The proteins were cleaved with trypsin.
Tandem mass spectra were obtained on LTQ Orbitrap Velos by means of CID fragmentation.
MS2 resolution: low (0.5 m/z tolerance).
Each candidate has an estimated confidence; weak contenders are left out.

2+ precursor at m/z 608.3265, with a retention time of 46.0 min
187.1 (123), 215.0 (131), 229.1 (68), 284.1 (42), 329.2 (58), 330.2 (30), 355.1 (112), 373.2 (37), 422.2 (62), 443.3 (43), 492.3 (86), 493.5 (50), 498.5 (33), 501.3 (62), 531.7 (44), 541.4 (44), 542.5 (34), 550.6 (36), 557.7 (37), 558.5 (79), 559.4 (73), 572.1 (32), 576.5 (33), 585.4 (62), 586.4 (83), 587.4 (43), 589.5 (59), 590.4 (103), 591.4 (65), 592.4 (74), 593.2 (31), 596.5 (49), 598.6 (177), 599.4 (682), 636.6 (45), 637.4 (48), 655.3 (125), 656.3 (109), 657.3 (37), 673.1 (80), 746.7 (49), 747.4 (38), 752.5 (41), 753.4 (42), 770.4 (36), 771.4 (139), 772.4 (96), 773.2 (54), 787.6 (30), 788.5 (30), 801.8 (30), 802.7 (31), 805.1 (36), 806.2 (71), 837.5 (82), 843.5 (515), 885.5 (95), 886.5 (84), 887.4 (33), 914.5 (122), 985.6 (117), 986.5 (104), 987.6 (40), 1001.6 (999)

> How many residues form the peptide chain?
11 residues long.

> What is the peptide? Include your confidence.
TLSAPDELIEK (near certain)

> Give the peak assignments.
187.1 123 a2
215.0 131 b2
229.1 68 n/a
284.1 42 b3-H2O
329.2 58 n/a
330.2 30 n/a
355.1 112 b4-H2O
373.2 37 b4
422.2 62 n/a
443.3 43 n/a
492.3 86 y9-H2O 2+
493.5 50 n/a
498.5 33 n/a
501.3 62 n/a
531.7 44 n/a
541.4 44 n/a
542.5 34 n/a
550.6 36 n/a
557.7 37 n/a
558.5 79 n/a
559.4 73 n/a
572.1 32 n/a
576.5 33 n/a
585.4 62 b6
586.4 83 n/a
587.4 43 n/a
589.5 59 n/a
590.4 103 n/a
591.4 65 n/a
592.4 74 n/a
593.2 31 n/a
596.5 49 n/a
598.6 177 n/a
599.4 682 prec-H2O 2+
636.6 45 n/a
637.4 48 n/a
655.3 125 n/a
656.3 109 n/a
657.3 37 n/a
673.1 80 n/a
746.7 49 n/a
747.4 38 n/a
752.5 41 n/a
753.4 42 n/a
770.4 36 n/a
771.4 139 n/a
772.4 96 n/a
773.2 54 n/a
787.6 30 n/a
788.5 30 n/a
801.8 30 n/a
802.7 31 n/a
805.1 36 n/a
806.2 71 n/a
837.5 82 n/a
843.5 515 y7
885.5 95 n/a
886.5 84 n/a
887.4 33 n/a
914.5 122 y8
985.6 117 n/a
986.5 104 n/a
987.6 40 n/a
1001.6 999 y9

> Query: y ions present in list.
y7, y8 and y9.

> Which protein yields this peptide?
Phage integrase (CD630_09040, Q18A96), residues 248 to 258.

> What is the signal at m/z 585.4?
The signal at m/z 585.4 is annotated b6: the first 6 residues (TLSAPD), charge 1+.